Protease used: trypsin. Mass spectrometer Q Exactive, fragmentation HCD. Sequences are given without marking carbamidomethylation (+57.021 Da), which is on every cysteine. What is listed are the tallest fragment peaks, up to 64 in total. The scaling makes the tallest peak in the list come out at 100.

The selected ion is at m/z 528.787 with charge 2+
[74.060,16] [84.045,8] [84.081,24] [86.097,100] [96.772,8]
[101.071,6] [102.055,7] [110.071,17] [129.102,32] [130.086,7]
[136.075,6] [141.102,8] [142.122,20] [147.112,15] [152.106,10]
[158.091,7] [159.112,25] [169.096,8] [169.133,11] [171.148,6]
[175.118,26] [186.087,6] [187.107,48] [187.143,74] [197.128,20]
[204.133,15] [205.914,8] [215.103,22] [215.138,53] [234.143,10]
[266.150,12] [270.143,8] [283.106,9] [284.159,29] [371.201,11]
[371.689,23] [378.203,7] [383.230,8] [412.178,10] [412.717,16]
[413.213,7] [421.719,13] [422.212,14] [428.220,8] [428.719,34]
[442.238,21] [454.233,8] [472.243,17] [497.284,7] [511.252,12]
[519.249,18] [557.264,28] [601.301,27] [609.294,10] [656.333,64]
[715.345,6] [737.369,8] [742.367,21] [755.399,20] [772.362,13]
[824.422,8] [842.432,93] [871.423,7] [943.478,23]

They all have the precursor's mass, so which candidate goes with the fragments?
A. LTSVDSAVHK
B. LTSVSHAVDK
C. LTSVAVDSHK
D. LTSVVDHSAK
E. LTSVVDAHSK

Candidate E.

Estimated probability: 99%
Annotated peaks: Imm-T 74.060 | Imm-K-NH3 84.081 | Imm-L/I 86.097 | Imm-H 110.071 | y1-H2O 129.102 | y1-NH3 130.086 | y1 147.112 | internal SV-CO 159.112 | internal SV-H2O 169.096 | internal SV 187.107 | a2 187.143 | b2-H2O 197.128 | internal VD 215.103 | b2 215.138 | y2 234.143 | b3-H2O 284.159 | y3 371.201 | y7++ 378.203 | b4-H2O 383.230 | y8-H2O++ 412.717 | y8++ 421.719 | y4 442.238 | y9++ 472.243 | y5 557.264 | y6 656.333 | y7 755.399 | y8-H2O 824.422 | y8 842.432 | y9 943.478